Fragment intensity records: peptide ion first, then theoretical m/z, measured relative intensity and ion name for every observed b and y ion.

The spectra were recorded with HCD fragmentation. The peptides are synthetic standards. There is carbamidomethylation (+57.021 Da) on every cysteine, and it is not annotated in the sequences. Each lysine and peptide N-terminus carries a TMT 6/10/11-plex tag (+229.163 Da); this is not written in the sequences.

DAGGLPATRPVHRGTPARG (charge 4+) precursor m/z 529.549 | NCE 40
345.197[600] [b1]
357.704[100] [y7(2+)]
400.230[200] [y4]
416.234[300] [b2]
426.233[100] [y8(2+)]
473.256[1999] [b3]
491.611[300] [y14(3+)]
501.278[300] [y5]
519.965[100] [b13(3+)]
524.294[700] [y10(2+)]
530.277[9999] [b4]
534.804[200] [b9(2+)]
558.299[500] [y6]
567.320[100] [y17(3+)]
590.999[700] [y18(3+)]
628.685[100] [b17(3+)]
632.864[200] [b11(2+)]
643.361[900] [b5]
701.394[100] [b12(2+)]
736.913[200] [y14(2+)]

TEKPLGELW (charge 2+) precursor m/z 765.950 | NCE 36
205.097[800] [y1]
318.181[500] [y2]
331.218[700] [b1]
457.789[400] [b4(2+)]
460.260[1700] [b2]
514.331[1600] [b5(2+)]
542.842[1899] [b6(2+)]
607.363[9999] [b7(2+)]
663.905[2900] [b8(2+)]
714.382[800] [y6]
817.518[1100] [b3]
1071.640[500] [y7]
1084.677[300] [b6]
1200.683[200] [y8]
1213.719[700] [b7]
1326.803[100] [b8]

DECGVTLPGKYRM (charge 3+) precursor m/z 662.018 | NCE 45
150.058[200] [y1]
306.159[900] [y2]
345.197[8500] [b1]
469.223[700] [y3]
474.240[5000] [b2]
490.781[1000] [y6(2+)]
597.847[100] [y8(2+)]
634.270[4199] [b3]
691.292[9999] [b4]
790.360[3000] [b5]
883.502[400] [y5]
891.408[1300] [b6]
980.555[2199] [y6]
1004.492[300] [b7]
1093.639[300] [y7]
1194.687[500] [y8]
1350.776[200] [y10]

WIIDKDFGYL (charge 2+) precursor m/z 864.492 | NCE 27
295.165[100] [y2]
416.250[3100] [b1]
529.334[2099] [b2]
557.855[800] [b5(2+)]
615.368[9999] [b6(2+)]
642.418[1000] [b3]
688.903[2199] [b7(2+)]
717.413[1899] [b8(2+)]
757.445[3999] [b4]
798.945[5297] [b9(2+)]
971.540[3000] [y6]
1086.567[900] [y7]
1199.651[1300] [y8]
1229.729[100] [b6]
1312.735[1000] [y9]

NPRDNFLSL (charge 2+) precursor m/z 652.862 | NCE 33
132.102[900] [y1]
219.134[4599] [y2]
332.218[500] [y3]
344.213[4599] [b1]
356.701[9701] [b4(2+)]
413.722[2199] [b5(2+)]
487.256[3798] [b6(2+)]
543.798[9999] [b7(2+)]
587.314[8300] [b8(2+)]
593.329[400] [y5]
597.367[200] [b3]
712.394[1100] [b4]
826.437[200] [b5]
961.510[1899] [y8]
1086.589[800] [b7]
1173.621[200] [b8]

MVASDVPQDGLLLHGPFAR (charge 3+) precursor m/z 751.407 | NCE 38
175.119[700] [y1]
246.156[100] [y2]
342.682[1700] [y6(2+)]
361.211[900] [b1]
399.224[400] [y7(2+)]
455.767[300] [y8(2+)]
460.279[1200] [b2]
490.277[900] [y4]
531.316[900] [b3]
540.819[400] [y10(2+)]
547.299[3899] [y5]
598.333[200] [y11(2+)]
618.348[500] [b4]
684.358[3798] [y6]
710.888[1200] [y13(2+)]
733.375[9999] [b5]
797.442[1999] [y7]
832.444[6498] [b6]
853.461[100] [b14(2+)]
910.526[1600] [y8]
1023.610[300] [y9]
1080.631[1300] [y10]
1172.582[300] [b9]
1195.658[900] [y11]
1229.603[400] [b10]
1323.717[400] [y12]
1342.687[100] [b11]
1420.770[600] [y13]

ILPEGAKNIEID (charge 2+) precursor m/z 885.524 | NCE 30
343.254[6298] [b1]
456.338[9999] [b2]
584.379[800] [b7(2+)]
641.400[1400] [b8(2+)]
657.859[700] [y10(2+)]
682.434[600] [b4]
697.942[2199] [b9(2+)]
714.401[400] [y11(2+)]
762.464[7597] [b10(2+)]
810.492[300] [b6]
819.006[5698] [b11(2+)]
960.556[400] [y6]
1088.615[700] [y8]
1314.710[6498] [y10]
1427.794[2099] [y11]

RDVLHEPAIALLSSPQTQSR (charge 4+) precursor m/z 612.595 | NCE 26
262.151[274] [y2]
358.688[3152] [y6(2+)]
383.219[411] [b8(3+)]
390.210[137] [y3]
402.204[822] [y7(2+)]
420.914[548] [b9(3+)]
444.593[3152] [b10(3+)]
445.720[274] [y8(2+)]
482.287[959] [b11(3+)]
490.280[411] [b6(2+)]
491.257[548] [y4]
502.262[137] [y9(2+)]
519.982[411] [b12(3+)]
548.993[548] [b13(3+)]
574.325[1233] [b8(2+)]
619.316[548] [y5]
630.867[2054] [b9(2+)]
666.385[9999] [b10(2+)]
716.369[5615] [y6]
722.927[8354] [b11(2+)]
779.469[1506] [b12(2+)]
803.401[1506] [y7]
822.985[411] [b13(2+)]
866.501[274] [b14(2+)]
890.433[2739] [y8]
1003.517[548] [y9]

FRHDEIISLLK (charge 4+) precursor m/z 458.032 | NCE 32
245.184[700] [y2(2+)]
305.494[100] [b5(3+)]
335.703[100] [b3(2+)]
376.276[9999] [y1]
393.216[2199] [b4(2+)]
409.894[400] [b8(3+)]
457.738[4899] [b5(2+)]
489.360[6098] [y2]
514.280[4299] [b6(2+)]
570.822[3300] [b7(2+)]
602.444[500] [y3]
614.338[6401] [b8(2+)]
670.880[1200] [b9(2+)]
689.476[500] [y4]
785.426[100] [b4]
914.468[200] [b5]
1027.552[300] [b6]
1227.668[100] [b8]

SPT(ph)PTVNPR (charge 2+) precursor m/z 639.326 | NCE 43
175.119[6401] [y1]
272.172[5600] [y2]
317.202[9999] [b1]
386.215[1500] [y3]
414.255[400] [b2]
485.283[1500] [y4]
586.331[700] [y5]
683.383[8700] [y6]

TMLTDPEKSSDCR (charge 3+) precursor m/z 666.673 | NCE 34
175.119[600] [y1]
331.218[400] [b1]
335.150[3899] [y2]
462.258[400] [b2]
491.253[500] [y6(2+)]
575.342[400] [b3]
604.301[9999] [y8(2+)]
676.390[300] [b4]
687.889[300] [b8(2+)]
791.417[4699] [b5]
832.434[1999] [b11(2+)]
834.400[100] [y12(2+)]
912.450[200] [b12(2+)]

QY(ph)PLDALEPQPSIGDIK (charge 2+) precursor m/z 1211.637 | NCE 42
358.229[9999] [b1]
376.276[5600] [y1]
489.360[7402] [y2]
601.258[6000] [b2]
604.387[1000] [y3]
661.408[2600] [y4]
698.311[500] [b3]
774.492[700] [y5]
811.395[800] [b4]
926.422[5097] [b5]
958.577[3601] [y7]
997.459[1500] [b6]
1110.543[600] [b7]
1183.688[900] [y9]
1239.586[600] [b8]